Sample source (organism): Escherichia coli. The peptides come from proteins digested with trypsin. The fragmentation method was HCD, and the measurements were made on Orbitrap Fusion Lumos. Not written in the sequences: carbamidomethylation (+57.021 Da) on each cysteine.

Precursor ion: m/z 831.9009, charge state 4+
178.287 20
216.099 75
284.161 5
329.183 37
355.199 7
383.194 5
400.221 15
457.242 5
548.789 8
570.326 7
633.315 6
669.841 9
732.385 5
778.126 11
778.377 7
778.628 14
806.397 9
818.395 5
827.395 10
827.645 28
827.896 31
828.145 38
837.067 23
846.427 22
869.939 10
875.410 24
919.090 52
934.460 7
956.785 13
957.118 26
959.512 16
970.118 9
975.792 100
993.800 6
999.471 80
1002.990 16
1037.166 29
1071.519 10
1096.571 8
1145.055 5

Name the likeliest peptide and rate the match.
* TNLAGLMDGYFHHEASIEGGQHLNVNVMNR: 99%

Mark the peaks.
633.315 -> y5 | 732.385 -> y6 | 846.427 -> y7 | 959.512 -> y8 | 1096.571 -> y9 | 548.789 -> y9++ | 669.841 -> y12++ | 869.939 -> y16++ | 934.460 -> y17++ | 1002.990 -> y18++ | 1071.519 -> y19++ | 1145.055 -> y20++ | 837.067 -> y22+++ | 875.410 -> y23+++ | 919.090 -> y24+++ | 956.785 -> y25+++ | 975.792 -> y26+++ | 999.471 -> y27+++ | 1037.166 -> y28+++ | 778.126 -> y28++++ | 216.099 -> b2 | 329.183 -> b3 | 400.221 -> b4 | 457.242 -> b5 | 570.326 -> b6 | 383.194 -> b4-NH3 | 827.395 -> prec-H2O++++ | 827.645 -> prec-NH3++++ | 778.377 -> y28++++ isotope | 778.628 -> y28++++ 2nd isotope | 827.896 -> prec-NH3++++ isotope | 828.145 -> prec-NH3++++ 2nd isotope | 957.118 -> y25+++ isotope